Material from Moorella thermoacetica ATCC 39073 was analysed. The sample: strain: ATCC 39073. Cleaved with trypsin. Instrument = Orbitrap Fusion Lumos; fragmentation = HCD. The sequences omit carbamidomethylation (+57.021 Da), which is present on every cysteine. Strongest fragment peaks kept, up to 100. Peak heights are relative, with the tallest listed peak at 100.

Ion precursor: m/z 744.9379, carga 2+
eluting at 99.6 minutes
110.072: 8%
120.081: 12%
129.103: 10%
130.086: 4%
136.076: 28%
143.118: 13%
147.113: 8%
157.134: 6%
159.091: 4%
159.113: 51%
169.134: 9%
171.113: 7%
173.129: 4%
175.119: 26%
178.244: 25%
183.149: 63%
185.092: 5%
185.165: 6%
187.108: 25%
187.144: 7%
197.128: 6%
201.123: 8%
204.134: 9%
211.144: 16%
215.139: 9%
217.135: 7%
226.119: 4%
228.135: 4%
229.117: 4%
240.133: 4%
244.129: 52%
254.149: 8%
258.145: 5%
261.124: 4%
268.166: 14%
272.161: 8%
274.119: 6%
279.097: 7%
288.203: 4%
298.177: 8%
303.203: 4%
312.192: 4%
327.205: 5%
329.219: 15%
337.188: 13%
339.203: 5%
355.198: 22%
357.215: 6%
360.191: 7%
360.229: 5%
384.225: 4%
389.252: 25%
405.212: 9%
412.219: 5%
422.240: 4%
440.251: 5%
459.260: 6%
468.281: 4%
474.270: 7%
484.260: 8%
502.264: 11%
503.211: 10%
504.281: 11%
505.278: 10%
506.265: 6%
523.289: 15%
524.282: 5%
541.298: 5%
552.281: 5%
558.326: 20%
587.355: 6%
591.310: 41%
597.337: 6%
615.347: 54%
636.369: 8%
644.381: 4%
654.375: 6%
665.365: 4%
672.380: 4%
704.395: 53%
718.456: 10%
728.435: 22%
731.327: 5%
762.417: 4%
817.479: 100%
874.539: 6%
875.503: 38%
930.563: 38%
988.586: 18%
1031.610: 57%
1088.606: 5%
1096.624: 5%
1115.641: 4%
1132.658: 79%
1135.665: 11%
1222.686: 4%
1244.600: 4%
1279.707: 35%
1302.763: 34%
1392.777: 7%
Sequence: SVGLTTILLSDTIR, 99%
Mass error: +3.6 ppm
Intensity explained: 49%
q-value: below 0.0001
Precursor neutral mass: 1487.861 Da
Stretches of unproven order: S1-V2
Matched peaks:
| m/z | ion |
|---|---|
| 175.119 | y1 |
| 288.203 | y2 |
| 389.252 | y3 |
| 504.281 | y4 |
| 591.310 | y5 |
| 704.395 | y6 |
| 817.479 | y7 |
| 930.563 | y8 |
| 1031.610 | y9 |
| 1132.658 | y10 |
| 1302.763 | y12 |
| 187.108 | b2 |
| 244.129 | b3 |
| 357.215 | b4 |
| 1115.641 | y10-NH3 |
| 226.119 | b3-H2O |
| 339.203 | b4-H2O |
| 440.251 | b5-H2O |
| 541.298 | b6-H2O |
| 159.113 | a2 |
| 329.219 | a4 |
| 143.118 | internal GL-CO |
| 171.113 | internal GL |
| 173.129 | internal LS-CO |
| 187.144 | internal LT-CO |
| 197.128 | internal LT-H2O |
| 201.123 | internal LS |
| 215.139 | internal LT |
| 254.149 | internal GLT-H2O |
| 272.161 | internal GLT |